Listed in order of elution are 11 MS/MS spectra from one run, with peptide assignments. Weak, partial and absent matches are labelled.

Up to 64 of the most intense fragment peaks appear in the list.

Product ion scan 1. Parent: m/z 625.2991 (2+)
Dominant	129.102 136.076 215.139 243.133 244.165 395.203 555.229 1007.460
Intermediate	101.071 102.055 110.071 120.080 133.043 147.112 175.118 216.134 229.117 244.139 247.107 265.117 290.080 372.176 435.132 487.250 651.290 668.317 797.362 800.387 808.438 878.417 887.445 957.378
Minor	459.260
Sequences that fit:
1. LEEINYEDPK [likely, 75%]
Identified fragments: 147.112 [y(1)], 244.165 [y(2)], 651.290 [y(5)], 878.417 [y(7)], 1007.460 [y(8)], 243.133 [b(2)], 372.176 [b(3)], 129.102 [y(1)-H2O], 215.139 [a(2)], 102.055 [immonium E], 136.076 [immonium Y]

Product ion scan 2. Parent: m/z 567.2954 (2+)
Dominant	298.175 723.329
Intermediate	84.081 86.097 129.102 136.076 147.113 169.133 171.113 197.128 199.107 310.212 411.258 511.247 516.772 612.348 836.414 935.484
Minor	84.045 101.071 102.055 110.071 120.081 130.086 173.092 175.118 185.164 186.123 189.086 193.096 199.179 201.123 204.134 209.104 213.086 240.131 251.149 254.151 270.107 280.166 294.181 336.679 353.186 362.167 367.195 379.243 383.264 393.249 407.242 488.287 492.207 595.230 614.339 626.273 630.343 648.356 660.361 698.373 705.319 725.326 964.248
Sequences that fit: unknown

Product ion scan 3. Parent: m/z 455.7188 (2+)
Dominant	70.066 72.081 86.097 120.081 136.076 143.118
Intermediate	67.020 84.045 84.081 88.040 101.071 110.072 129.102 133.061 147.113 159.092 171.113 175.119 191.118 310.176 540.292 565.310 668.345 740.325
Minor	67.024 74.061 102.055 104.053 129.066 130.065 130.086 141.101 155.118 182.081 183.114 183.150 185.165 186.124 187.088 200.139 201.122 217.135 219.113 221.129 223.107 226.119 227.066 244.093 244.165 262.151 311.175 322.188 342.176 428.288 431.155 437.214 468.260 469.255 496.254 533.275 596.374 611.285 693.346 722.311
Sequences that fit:
1. AVEDWYK [probable, 85%]
Formula: C43H59N9O13
Identified fragments: 147.113 [y(1)], 310.176 [y(2)], 496.254 [y(3)], 611.285 [y(4)], 740.325 [y(5)], 171.113 [b(2)], 129.102 [y(1)-H2O], 130.086 [y(1)-NH3], 722.311 [y(5)-H2O], 143.118 [a(2)], 431.155 [internal EDW], 72.081 [immonium V], 84.045 [immonium E-H2O], 84.081 [immonium K-NH3], 88.040 [immonium D], 102.055 [immonium E], 136.076 [immonium Y], 159.092 [immonium W]

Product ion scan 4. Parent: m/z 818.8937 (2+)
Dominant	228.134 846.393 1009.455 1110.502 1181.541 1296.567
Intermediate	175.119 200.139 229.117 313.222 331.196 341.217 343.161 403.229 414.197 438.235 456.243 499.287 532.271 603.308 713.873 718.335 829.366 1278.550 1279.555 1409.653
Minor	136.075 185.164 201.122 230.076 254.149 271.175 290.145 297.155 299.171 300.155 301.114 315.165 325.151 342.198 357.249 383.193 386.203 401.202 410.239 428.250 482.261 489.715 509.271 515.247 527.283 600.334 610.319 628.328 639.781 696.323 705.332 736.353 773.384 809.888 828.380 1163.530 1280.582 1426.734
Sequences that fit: no peptide assigned

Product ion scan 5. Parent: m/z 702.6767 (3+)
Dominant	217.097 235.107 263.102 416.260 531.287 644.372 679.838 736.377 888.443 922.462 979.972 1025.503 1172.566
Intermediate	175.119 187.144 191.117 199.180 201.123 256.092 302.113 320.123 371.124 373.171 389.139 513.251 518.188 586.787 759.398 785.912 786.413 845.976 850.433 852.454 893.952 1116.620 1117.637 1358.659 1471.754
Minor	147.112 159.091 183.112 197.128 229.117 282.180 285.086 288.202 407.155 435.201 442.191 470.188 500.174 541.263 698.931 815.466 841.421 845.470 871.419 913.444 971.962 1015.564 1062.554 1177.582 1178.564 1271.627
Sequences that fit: no reliable match

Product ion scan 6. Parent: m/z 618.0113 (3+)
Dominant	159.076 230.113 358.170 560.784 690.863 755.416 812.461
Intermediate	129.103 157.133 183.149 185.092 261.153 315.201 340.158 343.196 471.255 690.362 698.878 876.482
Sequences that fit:
1. TGAIIQELTHEIATLNK [probable, 90%]
Formula: C81H138N22O27
Identified fragments: 261.153 [y(2)], 698.878 [y(12)²⁺], 755.416 [y(13)²⁺], 159.076 [b(2)], 230.113 [b(3)], 343.196 [b(4)], 129.103 [y(1)-H2O], 690.362 [y(12)-NH3²⁺], 315.201 [a(4)]

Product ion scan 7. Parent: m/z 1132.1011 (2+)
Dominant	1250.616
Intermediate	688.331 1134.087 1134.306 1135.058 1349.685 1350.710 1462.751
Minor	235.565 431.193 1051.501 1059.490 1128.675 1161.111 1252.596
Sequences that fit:
1. GSLIDMALLVPTAASC(+57.02)ALAFNK [possible, 60%]
Identified fragments: 1250.616 [y(12)], 1349.685 [y(13)], 1462.751 [y(14)], 688.331 [b(7)], 431.193 [internal IDMA]

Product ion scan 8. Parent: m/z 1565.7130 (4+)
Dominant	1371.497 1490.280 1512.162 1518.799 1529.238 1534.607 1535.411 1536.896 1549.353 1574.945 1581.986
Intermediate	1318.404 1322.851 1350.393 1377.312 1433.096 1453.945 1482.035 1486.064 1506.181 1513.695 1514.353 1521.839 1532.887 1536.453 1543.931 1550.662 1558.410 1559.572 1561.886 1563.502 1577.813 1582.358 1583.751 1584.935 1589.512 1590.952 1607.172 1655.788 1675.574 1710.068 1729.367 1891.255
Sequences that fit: unknown

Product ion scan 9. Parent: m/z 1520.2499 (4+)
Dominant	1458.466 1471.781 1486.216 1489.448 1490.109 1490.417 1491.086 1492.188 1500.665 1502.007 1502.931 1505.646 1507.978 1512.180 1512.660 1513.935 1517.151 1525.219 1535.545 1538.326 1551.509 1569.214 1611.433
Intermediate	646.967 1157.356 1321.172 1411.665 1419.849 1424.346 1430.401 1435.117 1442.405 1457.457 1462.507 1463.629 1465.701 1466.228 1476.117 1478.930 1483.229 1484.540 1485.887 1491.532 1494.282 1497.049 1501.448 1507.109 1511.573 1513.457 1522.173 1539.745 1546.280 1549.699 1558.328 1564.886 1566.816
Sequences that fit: not identified

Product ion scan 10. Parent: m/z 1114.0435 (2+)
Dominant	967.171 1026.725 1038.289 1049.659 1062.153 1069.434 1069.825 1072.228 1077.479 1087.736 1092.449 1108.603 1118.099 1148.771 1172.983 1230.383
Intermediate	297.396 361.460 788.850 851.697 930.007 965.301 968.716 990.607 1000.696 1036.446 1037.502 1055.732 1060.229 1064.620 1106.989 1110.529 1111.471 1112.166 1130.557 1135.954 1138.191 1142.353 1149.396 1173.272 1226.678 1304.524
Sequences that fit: not identified

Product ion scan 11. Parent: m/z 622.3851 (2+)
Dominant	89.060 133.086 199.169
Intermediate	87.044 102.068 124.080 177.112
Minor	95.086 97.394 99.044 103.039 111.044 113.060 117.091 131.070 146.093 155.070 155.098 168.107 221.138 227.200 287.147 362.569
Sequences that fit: not identified

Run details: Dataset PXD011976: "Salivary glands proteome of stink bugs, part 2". The sample was prepared from Nezara viridula. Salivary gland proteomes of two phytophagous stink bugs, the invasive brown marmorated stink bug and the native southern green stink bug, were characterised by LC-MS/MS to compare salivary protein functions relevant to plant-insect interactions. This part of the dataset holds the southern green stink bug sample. Digestion enzyme: trypsin. MS used: Q Exactive Plus.